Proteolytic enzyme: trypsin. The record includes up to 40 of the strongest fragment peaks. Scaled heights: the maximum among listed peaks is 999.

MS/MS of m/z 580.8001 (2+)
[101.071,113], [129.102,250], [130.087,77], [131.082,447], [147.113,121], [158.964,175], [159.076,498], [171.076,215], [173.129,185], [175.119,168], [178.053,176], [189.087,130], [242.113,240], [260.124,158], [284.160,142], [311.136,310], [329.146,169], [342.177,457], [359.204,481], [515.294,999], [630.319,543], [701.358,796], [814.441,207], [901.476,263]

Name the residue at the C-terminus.
Arginine, R.

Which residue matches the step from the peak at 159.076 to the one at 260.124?
The residue matching the gap of 101.048 is threonine (T), residue mass 101.048.

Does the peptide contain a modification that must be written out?
No.

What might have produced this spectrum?
SATSLADGVPSR 99%

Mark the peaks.
131.082: a2
159.076: b2
171.076: TS-H2O internal
175.119: y1
189.087: TS internal
242.113: b3-H2O
260.124: b3
284.160: VPS internal
329.146: b4-H2O
342.177: y3-NH3
359.204: y3
515.294: y5
630.319: y6
701.358: y7
814.441: y8
901.476: y9

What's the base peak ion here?
The peak at m/z 515.294 comes from y5, that is, the last 5 residues (GVPSR), charge 1+.

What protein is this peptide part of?
Ig-like domain-containing protein (A0ABK0L8Q9), residues 64 to 75.